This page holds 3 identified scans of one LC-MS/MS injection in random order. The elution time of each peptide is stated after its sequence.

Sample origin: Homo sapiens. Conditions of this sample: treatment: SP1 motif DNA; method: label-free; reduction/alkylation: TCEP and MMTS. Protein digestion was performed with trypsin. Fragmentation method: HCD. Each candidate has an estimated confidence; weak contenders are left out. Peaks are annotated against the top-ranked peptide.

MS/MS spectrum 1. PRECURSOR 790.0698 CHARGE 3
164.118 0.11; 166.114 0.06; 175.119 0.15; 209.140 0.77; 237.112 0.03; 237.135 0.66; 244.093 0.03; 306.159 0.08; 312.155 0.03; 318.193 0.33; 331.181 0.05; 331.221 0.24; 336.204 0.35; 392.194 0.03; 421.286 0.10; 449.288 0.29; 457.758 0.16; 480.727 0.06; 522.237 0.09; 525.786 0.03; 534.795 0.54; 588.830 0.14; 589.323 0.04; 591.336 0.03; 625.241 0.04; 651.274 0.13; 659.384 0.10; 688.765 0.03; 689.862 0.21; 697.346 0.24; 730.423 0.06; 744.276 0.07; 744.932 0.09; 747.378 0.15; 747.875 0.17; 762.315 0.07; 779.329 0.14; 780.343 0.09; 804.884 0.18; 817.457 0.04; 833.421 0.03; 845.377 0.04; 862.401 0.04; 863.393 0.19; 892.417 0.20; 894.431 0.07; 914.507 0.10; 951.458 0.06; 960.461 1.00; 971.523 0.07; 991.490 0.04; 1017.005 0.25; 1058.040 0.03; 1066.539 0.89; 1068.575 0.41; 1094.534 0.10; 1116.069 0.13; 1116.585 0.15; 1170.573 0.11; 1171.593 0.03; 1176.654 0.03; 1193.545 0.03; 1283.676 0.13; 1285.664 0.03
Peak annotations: 166.114 is y2++; 175.119 is y1; 209.140 is a2; 237.135 is b2; 312.155 is internal-PVD; 318.193 is b3-H2O; 331.221 is y2; 336.204 is b3; 449.288 is b4; 588.830 is y10++; 689.862 is y12++; 747.378 is y13++; 747.875 is y13++ isotope; 804.884 is y14++; 833.421 is y7-NH3; 862.401 is y15++; 951.458 is y17-H2O++; 960.461 is y17++; 1017.005 is y18++; 1066.539 is y19++; 1116.069 is y20++; 1176.654 is y10
Call: HVVLPVDDDSDLNVVASFDRR [0.99]
Eluted at 91.4 min

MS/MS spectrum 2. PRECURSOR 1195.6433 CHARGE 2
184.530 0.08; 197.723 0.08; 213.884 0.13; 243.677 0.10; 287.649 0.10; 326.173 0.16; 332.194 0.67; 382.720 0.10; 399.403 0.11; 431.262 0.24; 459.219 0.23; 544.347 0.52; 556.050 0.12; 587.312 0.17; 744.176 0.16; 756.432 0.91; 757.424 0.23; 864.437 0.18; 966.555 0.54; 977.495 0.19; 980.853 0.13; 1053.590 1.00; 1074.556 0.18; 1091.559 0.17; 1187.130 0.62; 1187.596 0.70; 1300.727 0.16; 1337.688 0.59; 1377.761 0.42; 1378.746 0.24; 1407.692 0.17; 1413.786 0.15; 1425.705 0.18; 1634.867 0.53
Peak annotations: 326.173 is internal-LPD; 332.194 is y3; 431.262 is y4; 459.219 is b4; 544.347 is y5; 587.312 is b5; 756.432 is y7; 864.437 is b7; 966.555 is y9; 977.495 is b8; 1053.590 is y10; 1074.556 is y19++; 1091.559 is b9; 1187.130 is p-NH3++; 1337.688 is b11; 1407.692 is b12-NH3; 1413.786 is y13; 1634.867 is b14
Call: KNTDKNYLNFVSPLPDIVGQK [0.99]
Eluted at 95.5 min

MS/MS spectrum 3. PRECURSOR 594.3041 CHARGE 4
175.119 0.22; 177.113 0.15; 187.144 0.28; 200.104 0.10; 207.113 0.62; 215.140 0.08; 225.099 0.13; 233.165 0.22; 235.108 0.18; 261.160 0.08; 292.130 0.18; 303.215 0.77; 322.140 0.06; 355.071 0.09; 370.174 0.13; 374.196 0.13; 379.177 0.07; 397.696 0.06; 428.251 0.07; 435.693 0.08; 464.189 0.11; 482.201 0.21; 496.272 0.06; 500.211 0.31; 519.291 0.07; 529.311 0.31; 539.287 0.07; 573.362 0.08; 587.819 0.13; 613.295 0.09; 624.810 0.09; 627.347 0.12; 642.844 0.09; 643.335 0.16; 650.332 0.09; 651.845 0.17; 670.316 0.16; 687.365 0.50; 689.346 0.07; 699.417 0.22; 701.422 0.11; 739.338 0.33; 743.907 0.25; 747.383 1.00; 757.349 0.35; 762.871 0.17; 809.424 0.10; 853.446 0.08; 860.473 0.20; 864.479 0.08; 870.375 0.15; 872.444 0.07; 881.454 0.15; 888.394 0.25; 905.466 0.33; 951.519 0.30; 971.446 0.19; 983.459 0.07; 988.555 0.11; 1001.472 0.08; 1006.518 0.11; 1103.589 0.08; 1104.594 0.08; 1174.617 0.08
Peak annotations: 175.119 is y1; 200.104 is internal-AQ; 225.099 is b2; 303.215 is y2; 370.174 is b8-H2O++; 374.196 is y6++; 379.177 is b8++; 428.251 is internal-ADKL; 435.693 is b9-H2O++; 482.201 is b5-H2O; 496.272 is y13+++; 500.211 is b5; 519.291 is y4; 587.819 is y10++; 613.295 is b6; 642.844 is y11-H2O++; 643.335 is y11-NH3++; 650.332 is y5; 651.845 is y11++; 670.316 is b7; 687.365 is y12++; 739.338 is b8-H2O; 743.907 is y13++; 747.383 is y6; 757.349 is b8; 809.424 is y14++; 860.473 is y7; 870.375 is b9-H2O; 872.444 is y16-H2O++; 881.454 is y16++; 888.394 is b9; 983.459 is b10-H2O; 988.555 is y8; 1001.472 is b10; 1103.589 is y9; 1104.594 is y9 isotope; 1174.617 is y10
Call: HSTSSIGSMLAQADKLPMTDKR [0.99]
Probably mixed in: SFSYQLEALK (2+, m/z 593.31): 235.108 is b2; 322.140 is b3; 573.362 is y5; 701.422 is y6; 864.479 is y7; 951.519 is y8
Eluted at 74.9 min